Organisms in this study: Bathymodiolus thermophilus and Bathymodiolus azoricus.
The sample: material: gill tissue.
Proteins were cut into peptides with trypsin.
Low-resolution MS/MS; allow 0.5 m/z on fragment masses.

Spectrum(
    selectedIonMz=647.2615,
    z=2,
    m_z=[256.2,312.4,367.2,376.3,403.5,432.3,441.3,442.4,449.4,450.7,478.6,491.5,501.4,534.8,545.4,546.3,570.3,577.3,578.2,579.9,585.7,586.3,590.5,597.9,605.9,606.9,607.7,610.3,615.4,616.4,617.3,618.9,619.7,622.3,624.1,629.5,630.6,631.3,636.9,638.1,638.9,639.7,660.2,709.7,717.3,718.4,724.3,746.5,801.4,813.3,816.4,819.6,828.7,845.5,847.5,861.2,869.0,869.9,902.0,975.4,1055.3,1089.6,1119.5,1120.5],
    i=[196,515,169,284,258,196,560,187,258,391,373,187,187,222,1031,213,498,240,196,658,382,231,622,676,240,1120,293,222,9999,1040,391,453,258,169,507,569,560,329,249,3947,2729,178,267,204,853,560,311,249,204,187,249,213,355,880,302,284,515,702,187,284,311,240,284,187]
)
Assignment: GM(ox)DEQFEEHR [99%]
Modified residues: oxidation on M2 | Elemental formula: C52H76N16O21S | Monoisotopic mass: 1292.5092 Da | Precursor error: -0.6 ppm | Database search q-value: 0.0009
Assigned peaks: y2 = 312.4 | y3 = 441.3 | y4 = 570.3 | y5 = 717.3 | y6 = 845.5 | y8 = 1089.6 | y8^2+ = 545.4 | b4 = 449.4 | b5 = 577.3 | b6 = 724.3 | b9 = 1119.5 | precursor-H2O^2+ = 638.1 | y3 iso1 = 442.4 | b9 iso1 = 1120.5